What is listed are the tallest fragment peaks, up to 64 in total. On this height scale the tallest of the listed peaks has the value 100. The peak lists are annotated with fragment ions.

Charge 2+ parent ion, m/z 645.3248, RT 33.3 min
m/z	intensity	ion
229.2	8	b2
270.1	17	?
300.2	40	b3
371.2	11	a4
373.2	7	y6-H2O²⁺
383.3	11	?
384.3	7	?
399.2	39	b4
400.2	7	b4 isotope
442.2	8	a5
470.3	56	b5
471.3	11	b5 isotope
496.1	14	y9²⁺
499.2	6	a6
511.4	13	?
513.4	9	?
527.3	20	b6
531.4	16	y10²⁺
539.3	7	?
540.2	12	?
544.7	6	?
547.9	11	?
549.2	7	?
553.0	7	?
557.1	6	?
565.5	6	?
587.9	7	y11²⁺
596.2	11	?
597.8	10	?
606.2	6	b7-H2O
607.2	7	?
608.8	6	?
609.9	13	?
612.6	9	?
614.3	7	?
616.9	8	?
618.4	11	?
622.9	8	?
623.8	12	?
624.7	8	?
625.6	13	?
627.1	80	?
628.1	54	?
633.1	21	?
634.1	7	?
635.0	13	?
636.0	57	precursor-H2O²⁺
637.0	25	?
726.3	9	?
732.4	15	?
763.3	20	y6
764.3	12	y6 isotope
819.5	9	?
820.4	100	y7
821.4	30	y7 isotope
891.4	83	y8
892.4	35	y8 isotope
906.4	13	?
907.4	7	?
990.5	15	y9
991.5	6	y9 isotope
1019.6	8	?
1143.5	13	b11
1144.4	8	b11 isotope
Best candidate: DLAVAGPEM[+31.9898]QVK
Est. probability: 85%
PTMs: dioxidation on M9
Molecular formula: C54H92N14O20S
Precursor error: +1.4 ppm
Matched intensity: 56%
Bonds covered: 7 of 11
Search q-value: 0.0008
Source protein: Major vault protein (MVP, Q14764)
Species: Homo sapiens
Residues whose order the peaks leave open: P7-V11

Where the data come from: Sample conditions: organism: Homo sapiens; material: carotid artery tissue extracellular vesicles. Protease used: trypsin. The measurements used Orbitrap Fusion Lumos as the mass spectrometer and CID for fragmentation. Low-resolution MS/MS; allow 0.5 m/z on fragment masses.